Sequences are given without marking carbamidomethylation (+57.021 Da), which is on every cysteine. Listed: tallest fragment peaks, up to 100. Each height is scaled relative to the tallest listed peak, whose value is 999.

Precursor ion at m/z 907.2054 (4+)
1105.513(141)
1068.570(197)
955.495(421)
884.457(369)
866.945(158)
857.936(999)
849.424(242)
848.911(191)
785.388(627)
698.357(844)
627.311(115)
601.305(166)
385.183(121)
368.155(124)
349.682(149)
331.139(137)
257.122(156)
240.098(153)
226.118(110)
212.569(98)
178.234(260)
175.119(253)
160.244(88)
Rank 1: NKQQQQQQQQQQQQQQQHSAVLAVSPSQNPR
Posterior probability: 90%
Mods: none; Molecular formula: C147H241N55O53; Calculated monoisotopic mass: 3624.7854 Da; Mass error: +2.0 ppm; Explained intensity: 56%; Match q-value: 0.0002; Taxon: Mus musculus; Measured neutral mass: 3624.792 Da
Explained peaks: 175.12 [y1] | 601.31 [y5] | 698.36 [y6] | 349.68 [y6 2+] | 785.39 [y7] | 884.46 [y8] | 955.50 [y9] | 1068.57 [y10] | 226.12 [b2-NH3] | 257.12 [internal QQ] | 385.18 [internal QQQ]

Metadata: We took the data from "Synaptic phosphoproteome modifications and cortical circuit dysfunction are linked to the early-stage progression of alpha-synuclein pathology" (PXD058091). This sample is of Mus musculus origin. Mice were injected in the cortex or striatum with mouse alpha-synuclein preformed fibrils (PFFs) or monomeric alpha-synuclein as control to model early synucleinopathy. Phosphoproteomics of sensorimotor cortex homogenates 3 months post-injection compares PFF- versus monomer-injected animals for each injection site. Sample conditions: strain: C57; material: sensorimotor cortex homogenate; treatment: alpha-synuclein preformed fibrils; time: 3 months post-injection; extract: phosphopeptide enrichment (PolyMAC). Peptides were generated by digestion with trypsin. Spectra were acquired by HCD fragmentation; the instrument was Orbitrap Fusion Lumos.